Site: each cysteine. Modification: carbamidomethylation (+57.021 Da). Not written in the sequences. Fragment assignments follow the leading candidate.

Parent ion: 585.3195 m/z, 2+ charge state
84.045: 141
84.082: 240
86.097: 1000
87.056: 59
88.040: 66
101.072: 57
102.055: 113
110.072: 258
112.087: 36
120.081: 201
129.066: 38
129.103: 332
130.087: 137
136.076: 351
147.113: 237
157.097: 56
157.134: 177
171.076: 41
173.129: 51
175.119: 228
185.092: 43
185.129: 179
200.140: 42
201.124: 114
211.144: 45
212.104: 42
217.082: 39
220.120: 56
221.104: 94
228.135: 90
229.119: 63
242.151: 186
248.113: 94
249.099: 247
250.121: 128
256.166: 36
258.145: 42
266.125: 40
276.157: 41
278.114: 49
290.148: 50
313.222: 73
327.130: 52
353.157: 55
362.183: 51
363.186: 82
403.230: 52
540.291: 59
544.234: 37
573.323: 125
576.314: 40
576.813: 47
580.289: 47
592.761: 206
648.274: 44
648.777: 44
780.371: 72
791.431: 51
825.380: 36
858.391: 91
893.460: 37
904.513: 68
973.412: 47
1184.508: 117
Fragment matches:
147.113  y_1
276.157  y_2
363.186  y_3
573.323  y_5
791.431  y_7
904.513  y_8
266.125  b_2
129.103  y_1-H2O
130.087  y_1-NH3
258.145  y_2-H2O
248.113  b_2-H2O
249.099  b_2-NH3
362.183  b_3-NH3
580.289  b_5-NH3
101.072  a_1
576.314  precursor-H2O²⁺
173.129  internal-IS-CO
201.124  internal-IS
211.144  internal-PI
217.082  internal-SE
84.045  imm(E-H2O)
84.082  imm(K-NH3)
86.097  imm(L/I)
102.055  imm(E)
110.072  imm(H)
120.081  imm(F)
576.813  precursor-H2O²⁺+i
Candidates:
- QHLFAPISEK (0.99)
Calculated mass: 1168.6241 Da | Cleavages seen: 6 of 9 | Neutral mass: 1168.624 Da

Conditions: The digest was prepared with trypsin. The fragments were produced by HCD.